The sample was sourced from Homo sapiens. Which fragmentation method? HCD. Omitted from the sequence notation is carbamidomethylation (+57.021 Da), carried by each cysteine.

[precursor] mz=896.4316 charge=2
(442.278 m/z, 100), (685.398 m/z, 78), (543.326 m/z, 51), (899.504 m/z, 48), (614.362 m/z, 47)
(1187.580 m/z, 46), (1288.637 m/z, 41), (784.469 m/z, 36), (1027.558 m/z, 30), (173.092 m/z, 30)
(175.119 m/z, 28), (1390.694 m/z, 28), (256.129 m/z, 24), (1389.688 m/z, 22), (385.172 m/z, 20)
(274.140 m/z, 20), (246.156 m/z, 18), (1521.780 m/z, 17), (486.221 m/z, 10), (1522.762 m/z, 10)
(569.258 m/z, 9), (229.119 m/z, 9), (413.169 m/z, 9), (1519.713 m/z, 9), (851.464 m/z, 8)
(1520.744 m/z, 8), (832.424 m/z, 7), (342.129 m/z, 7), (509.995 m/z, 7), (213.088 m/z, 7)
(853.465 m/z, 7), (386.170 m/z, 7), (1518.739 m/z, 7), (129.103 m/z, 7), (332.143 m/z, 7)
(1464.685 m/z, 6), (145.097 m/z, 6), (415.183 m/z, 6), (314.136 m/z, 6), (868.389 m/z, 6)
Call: TATETTCQDVAATPVAR
Probability: 0.99
Theoretical neutral mass: 1790.8469 Da | Precursor mass error: +1.0 ppm | Matched intensity: 83% | Observed mass: 1790.849 Da
Assignments:
* 175.119 = y1
* 246.156 = y2
* 442.278 = y4
* 543.326 = y5
* 614.362 = y6
* 685.398 = y7
* 784.469 = y8
* 899.504 = y9
* 1027.558 = y10
* 1187.580 = y11
* 1288.637 = y12
* 1389.688 = y13
* 1518.739 = y14
* 173.092 = b2
* 274.140 = b3
* 256.129 = b3-H2O
* 385.172 = b4-H2O
* 486.221 = b5-H2O
* 145.097 = a2
* 314.136 = int. TET-H2O
* 332.143 = int. TET
* 1390.694 = y13 iso1